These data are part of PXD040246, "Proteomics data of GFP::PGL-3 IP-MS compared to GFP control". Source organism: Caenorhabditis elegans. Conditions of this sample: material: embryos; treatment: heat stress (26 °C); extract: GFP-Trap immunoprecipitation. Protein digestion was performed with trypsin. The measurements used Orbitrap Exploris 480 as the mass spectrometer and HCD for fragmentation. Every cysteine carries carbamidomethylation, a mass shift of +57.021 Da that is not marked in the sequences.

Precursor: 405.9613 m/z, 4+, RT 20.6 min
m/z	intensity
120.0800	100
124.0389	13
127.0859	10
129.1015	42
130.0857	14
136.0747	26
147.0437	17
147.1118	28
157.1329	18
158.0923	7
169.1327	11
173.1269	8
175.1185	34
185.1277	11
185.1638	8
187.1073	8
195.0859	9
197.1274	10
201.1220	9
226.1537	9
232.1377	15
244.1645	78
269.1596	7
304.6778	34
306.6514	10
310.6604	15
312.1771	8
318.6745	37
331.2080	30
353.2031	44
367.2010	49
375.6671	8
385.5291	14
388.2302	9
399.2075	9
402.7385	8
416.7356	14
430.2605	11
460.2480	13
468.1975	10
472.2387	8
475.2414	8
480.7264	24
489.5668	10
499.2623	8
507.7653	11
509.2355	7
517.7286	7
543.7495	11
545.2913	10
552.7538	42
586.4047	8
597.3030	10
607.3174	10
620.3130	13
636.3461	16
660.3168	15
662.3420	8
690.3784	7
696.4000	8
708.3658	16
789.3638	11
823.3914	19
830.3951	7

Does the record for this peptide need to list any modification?
No, none to report.

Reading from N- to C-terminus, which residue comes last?
That is lysine (K).

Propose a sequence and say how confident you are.
  HKGEALPVEDDSVPK (99%)

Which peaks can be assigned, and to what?
mz,ion
129.10,y1-H2O+
130.09,y1-NH3+
147.11,y1+
226.15,y2-H2O+
244.16,y2+
318.67,b6++
367.20,b7++
416.74,b8++
430.26,y4+
545.29,y5+
636.35,b6+
660.32,y6+
789.36,y7+